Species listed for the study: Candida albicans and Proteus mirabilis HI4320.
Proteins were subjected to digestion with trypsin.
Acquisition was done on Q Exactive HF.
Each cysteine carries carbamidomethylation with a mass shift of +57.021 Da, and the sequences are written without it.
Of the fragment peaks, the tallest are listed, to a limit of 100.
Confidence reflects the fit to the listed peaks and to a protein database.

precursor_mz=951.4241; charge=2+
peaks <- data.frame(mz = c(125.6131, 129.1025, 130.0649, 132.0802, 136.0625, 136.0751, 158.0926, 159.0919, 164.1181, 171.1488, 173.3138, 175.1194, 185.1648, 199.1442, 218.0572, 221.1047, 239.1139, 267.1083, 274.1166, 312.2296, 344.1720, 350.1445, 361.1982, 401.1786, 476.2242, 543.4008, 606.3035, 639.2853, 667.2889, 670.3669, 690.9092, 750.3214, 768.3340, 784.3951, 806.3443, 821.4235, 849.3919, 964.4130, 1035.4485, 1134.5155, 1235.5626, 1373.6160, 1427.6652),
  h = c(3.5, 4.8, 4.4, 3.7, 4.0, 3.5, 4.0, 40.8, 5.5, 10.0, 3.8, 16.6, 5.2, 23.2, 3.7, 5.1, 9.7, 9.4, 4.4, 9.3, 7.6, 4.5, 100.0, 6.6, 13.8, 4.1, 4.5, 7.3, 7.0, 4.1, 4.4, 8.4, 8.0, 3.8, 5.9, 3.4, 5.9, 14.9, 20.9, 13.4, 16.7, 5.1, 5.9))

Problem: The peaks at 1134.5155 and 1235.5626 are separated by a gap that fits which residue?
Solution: Between the peaks lies a gap of 101.0471, matching threonine (T), for which the residue mass is 101.0477.

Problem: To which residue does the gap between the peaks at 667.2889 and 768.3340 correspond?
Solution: A residue mass of 101.0477, that of threonine (T), matches the observed gap of 101.0451.

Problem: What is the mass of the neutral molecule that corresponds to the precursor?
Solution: M = (m/z − 1.00728) × 2 = 1900.834 Da.

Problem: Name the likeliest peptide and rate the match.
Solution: VDWEHTVAGTSGADDWR
Estimated probability: 0.99

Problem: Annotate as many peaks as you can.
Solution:
158.0926 y1-NH3
159.0919 W immonium
175.1194 y1
221.1047 int(HT-H2O)
239.1139 int(HT)
267.1083 int(EH)
344.1720 y2-NH3
361.1982 y2
401.1786 b3
476.2242 y3
639.2853 a5
667.2889 b5
750.3214 b6-H2O
768.3340 b6
806.3443 y7
849.3919 b7-H2O
964.4130 y9
1035.4485 y10
1134.5155 y11
1235.5626 y12

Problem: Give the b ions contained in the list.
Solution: b3, b5 and b6.

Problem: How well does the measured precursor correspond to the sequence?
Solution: The calculated m/z is 951.4243, so the error is -0.2 ppm.

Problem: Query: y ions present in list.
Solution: y1, y2, y3, y7, y9, y10, y11 and y12.

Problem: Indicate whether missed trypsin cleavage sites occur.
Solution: No site was missed.